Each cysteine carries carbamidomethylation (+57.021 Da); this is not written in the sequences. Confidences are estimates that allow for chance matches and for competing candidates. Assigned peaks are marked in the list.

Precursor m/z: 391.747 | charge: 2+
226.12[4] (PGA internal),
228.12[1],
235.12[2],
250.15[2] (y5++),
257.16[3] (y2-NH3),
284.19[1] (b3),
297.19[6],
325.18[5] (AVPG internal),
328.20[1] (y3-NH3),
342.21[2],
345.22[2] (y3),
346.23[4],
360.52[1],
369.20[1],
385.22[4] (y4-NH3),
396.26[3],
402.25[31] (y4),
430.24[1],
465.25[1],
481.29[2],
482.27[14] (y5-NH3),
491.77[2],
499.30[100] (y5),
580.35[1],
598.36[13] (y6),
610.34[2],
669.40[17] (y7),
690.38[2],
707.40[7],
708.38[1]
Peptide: LAVPGAVR, 0.99
Formula: C35H63N11O9
Calculated monoisotopic mass: 781.4810 Da
Intensity explained: 83%
Bond coverage: 5 of 7
Protein match: Lipoprotein (CCNA_01534, A0A0H3C865)
Location: 120-127
Organism: Caulobacter vibrioides
Precursor neutral mass: 781.479 Da
Residues the ladder does not order: A6-R8

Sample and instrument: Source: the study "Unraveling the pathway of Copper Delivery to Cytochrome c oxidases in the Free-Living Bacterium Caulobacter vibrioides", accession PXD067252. Taxon: Caulobacter vibrioides NA1000. The sample: strain: NA1000; material: whole cells. Protein digestion was performed with trypsin. Measurements were performed with timsTOF Pro as the instrument.